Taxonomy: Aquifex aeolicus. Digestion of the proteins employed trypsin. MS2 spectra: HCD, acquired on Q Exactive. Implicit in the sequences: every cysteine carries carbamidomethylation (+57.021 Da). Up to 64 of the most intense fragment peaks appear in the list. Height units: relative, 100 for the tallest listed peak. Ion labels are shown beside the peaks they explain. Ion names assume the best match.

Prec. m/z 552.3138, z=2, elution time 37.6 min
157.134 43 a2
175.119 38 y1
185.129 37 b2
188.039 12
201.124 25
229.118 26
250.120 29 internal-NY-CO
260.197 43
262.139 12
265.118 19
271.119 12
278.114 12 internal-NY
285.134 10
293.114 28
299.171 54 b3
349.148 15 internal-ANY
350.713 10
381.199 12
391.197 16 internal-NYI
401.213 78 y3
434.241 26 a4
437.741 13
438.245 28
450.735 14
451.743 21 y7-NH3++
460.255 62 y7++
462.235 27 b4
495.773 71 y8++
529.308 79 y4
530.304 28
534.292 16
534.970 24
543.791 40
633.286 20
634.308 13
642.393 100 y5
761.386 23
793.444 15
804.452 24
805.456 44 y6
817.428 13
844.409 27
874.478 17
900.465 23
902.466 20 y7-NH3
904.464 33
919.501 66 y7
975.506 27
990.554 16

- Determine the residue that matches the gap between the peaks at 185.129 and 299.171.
  The match is asparagine (N): gap 114.042, residue mass 114.043.

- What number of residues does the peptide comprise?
  It contains 9 residues.

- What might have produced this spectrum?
  LANYIKPER, 99%

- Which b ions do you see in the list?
  b2, b3 and b4.

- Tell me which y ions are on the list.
  y1, y3, y4, y5, y6, y7 and y8.

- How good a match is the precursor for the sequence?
  Calculated m/z: 552.3140; error: -0.4 ppm.

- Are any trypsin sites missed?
  No, none.